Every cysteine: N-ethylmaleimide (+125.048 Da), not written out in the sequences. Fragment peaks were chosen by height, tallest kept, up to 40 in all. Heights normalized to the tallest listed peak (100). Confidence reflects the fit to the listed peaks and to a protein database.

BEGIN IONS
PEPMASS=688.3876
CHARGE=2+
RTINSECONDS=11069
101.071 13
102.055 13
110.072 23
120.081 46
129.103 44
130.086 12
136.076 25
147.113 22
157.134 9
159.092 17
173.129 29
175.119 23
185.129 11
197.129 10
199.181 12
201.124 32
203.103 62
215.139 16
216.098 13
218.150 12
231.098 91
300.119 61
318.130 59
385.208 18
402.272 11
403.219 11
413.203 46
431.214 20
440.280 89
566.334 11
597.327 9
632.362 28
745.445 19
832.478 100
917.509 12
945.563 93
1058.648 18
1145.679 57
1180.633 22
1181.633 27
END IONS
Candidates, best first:
#1 TESIISITEAIAK, near certain
Mods: none; Precursor error: +0.0 ppm; Cleavages seen: 9 of 12; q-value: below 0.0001; Measured neutral mass: 1374.761 Da; Order not shown by the fragments: T1-E2, T8-E9, A10-I11
Annotation: 102.055 [imm(E)] | 129.103 [y1-H2O] | 130.086 [y1-NH3] | 147.113 [y1] | 157.134 [internal-AI-CO] | 185.129 [internal-AI] | 197.129 [internal-IT-H2O] | 201.124 [y2-NH3] | 203.103 [a2] | 215.139 [internal-IT] | 218.150 [y2] | 231.098 [b2] | 300.119 [b3-H2O] | 318.130 [b3] | 385.208 [internal-EAIA] | 402.272 [y4] | 403.219 [a4] | 413.203 [b4-H2O] | 431.214 [b4] | 632.362 [y6] | 745.445 [y7] | 832.478 [y8] | 945.563 [y9] | 1058.648 [y10] | 1145.679 [y11]

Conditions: Sample organism: Drosophila melanogaster. Experimental condition: strain: S2R+; material: cells; genotype: control knockdown (lacZ dsRNA). Digestion: trypsin. MS instrument: Q Exactive Plus | fragmentation: HCD.